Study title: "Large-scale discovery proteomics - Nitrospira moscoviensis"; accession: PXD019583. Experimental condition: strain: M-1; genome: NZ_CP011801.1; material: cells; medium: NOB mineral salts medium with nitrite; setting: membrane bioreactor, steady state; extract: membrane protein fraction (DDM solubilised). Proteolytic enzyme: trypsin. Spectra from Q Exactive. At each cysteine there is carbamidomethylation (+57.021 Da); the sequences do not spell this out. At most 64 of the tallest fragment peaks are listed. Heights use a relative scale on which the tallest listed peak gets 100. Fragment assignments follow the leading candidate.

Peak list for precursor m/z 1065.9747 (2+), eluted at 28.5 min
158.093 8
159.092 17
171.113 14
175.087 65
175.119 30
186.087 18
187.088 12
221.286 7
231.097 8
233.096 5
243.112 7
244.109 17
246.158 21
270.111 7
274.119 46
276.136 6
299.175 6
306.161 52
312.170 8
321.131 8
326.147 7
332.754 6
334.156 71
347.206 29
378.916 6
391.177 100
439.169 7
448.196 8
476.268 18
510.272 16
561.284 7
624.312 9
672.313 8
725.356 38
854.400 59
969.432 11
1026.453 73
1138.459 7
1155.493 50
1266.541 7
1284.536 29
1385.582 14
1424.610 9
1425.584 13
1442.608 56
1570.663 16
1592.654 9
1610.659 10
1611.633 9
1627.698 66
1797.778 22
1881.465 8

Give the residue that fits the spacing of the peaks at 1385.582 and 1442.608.
The step is 57.026; glycine (G) has residue mass 57.021 and matches it.

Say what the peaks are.
y1 at 175.119, y2 at 246.158, y3 at 347.206, y4 at 510.272, y5 at 624.312, y6 at 725.356, y7 at 854.400, y8 at 969.432, y9 at 1026.453, y10 at 1155.493, y11 at 1284.536, y12 at 1385.582, y13 at 1442.608, y14 at 1570.663, y15 at 1627.698, y17 at 1797.778, b2 at 334.156, b3 at 391.177, b5 at 561.284, y1-17 at 158.093, y10-17 at 1138.459, y13-18 at 1424.610, y13-17 at 1425.584, y15-17 at 1610.659, b6-17 at 672.313, a2 at 306.161, int. GI at 171.113, int. GQ at 186.087, int. TE at 231.097, int. WG at 244.109, imm. W at 159.092

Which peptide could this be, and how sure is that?
FWGIGQGTEEGDETNYTAR (99%)

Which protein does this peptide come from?
Putative Surface antigen D15 (NITMOv2_0725, A0A0K2G862), residues 139 to 157.

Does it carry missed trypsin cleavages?
No, none.

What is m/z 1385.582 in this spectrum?
m/z 1385.582 is identified as y12, representing the last 12 residues (TEEGDETNYTAR), charge 1+.